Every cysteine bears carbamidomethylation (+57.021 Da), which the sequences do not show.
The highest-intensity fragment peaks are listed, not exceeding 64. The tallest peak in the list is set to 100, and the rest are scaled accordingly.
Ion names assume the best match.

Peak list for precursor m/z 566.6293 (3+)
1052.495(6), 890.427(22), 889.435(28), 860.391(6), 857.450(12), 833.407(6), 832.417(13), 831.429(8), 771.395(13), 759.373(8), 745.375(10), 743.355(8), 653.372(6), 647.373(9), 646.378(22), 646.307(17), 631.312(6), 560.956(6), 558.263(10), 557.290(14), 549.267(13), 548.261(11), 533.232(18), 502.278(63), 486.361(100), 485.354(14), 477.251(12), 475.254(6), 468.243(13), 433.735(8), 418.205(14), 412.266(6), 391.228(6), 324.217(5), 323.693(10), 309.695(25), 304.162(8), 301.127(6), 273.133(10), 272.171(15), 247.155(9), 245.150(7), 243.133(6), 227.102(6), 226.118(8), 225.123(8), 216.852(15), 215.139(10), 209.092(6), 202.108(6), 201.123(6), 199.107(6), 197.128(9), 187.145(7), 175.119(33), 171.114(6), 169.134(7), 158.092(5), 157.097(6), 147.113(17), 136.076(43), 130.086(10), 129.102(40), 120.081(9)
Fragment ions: 136.076 (immonium Y), 129.102 (a2), 175.119 (y1), 889.435 (y8), 646.378 (b6), 533.232 (y4), 418.205 (y3), 468.243 (b9-18^2), 771.395 (y13^2), 832.417 (y7), 477.251 (b9^2), 323.693 (b6^2), 745.375 (y6), 304.162 (y2), 433.735 (b8^2), 1052.495 (y9), 157.097 (b2), 560.956 (prec-17^3), 412.266 (b4), 158.092 (y1-17)
Possible sequences:
1. GVVRPHYGSVLDNER - 99%
Modified residues: none
Calculated monoisotopic mass: 1696.8645 Da
Mass error: +0.9 ppm
Bonds covered: 10 of 14
Termini: one end was not made by the enzyme
Stretches of unproven order: G1-V2, V3-R4, P5-H6, V10-L11

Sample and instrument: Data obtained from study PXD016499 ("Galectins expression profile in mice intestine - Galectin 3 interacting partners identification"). Source species: Mus musculus. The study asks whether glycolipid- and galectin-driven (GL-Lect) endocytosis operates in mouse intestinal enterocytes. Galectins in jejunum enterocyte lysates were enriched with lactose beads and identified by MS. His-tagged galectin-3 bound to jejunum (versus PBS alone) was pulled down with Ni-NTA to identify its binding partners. Sample conditions: strain: C57BL/6; material: jejunum enterocytes. Protease used: trypsin. The peptide ions were fragmented by HCD.